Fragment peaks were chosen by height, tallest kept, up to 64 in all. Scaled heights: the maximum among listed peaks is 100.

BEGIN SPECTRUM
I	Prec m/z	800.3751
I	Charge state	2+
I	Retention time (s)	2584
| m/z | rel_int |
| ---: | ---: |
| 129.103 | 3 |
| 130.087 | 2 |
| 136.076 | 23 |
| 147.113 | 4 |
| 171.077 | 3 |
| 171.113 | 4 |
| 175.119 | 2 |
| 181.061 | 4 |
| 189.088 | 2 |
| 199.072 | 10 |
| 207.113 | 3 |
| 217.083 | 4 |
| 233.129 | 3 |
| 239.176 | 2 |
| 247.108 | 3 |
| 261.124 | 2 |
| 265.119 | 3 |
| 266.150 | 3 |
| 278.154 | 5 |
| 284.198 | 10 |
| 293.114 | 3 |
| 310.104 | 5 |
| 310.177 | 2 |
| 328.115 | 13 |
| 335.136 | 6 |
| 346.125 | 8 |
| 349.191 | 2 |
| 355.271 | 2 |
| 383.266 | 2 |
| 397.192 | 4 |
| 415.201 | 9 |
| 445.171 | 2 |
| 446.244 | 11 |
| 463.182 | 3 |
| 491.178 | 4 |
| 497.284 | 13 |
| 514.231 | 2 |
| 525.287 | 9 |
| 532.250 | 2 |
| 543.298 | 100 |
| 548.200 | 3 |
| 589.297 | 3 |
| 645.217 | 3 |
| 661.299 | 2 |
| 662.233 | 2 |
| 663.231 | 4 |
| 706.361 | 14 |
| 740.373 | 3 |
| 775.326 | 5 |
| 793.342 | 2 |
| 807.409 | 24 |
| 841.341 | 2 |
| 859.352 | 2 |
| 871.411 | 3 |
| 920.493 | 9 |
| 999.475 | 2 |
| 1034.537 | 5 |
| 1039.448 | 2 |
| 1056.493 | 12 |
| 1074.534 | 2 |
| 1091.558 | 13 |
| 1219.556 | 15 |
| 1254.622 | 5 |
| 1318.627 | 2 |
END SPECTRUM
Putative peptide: ESEYGNITYPPAMK, confident, 99%
Modified residues: none
Formula: C71H106N16O24S
Theoretical neutral mass: 1598.7287 Da
Mass error: +4.4 ppm
Intensity explained: 70%
Bond coverage: 12 of 13
Source protein: Tyrosine-protein phosphatase non-receptor type 6 (PTPN6, P29350)
Position in protein: 533-546
Identified fragments: 129.103 -> y(1)-H2O | 130.087 -> y(1)-NH3 | 136.076 -> immonium Y | 147.113 -> y(1) | 189.088 -> a(2) | 199.072 -> b(2)-H2O | 217.083 -> b(2) | 247.108 -> internal-TY-H2O | 261.124 -> y(2)-NH3 | 265.119 -> internal-TY | 266.150 -> internal-PPA | 278.154 -> y(2) | 293.114 -> internal-EY | 328.115 -> b(3)-H2O | 335.136 -> internal-YGN | 346.125 -> b(3) | 349.191 -> y(3) | 397.192 -> internal-PPAM | 446.244 -> y(4) | 491.178 -> b(4)-H2O | 543.298 -> y(5) | 548.200 -> b(5)-H2O | 663.231 -> b(6)-NH3 | 706.361 -> y(6) | 775.326 -> b(7)-H2O | 793.342 -> b(7) | 807.409 -> y(7) | 920.493 -> y(8) | 1034.537 -> y(9) | 1039.448 -> b(9)-H2O | 1074.534 -> y(10)-NH3 | 1091.558 -> y(10) | 1254.622 -> y(11)

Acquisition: In terms of species, the sample is from Homo sapiens. Precursors were fragmented using HCD.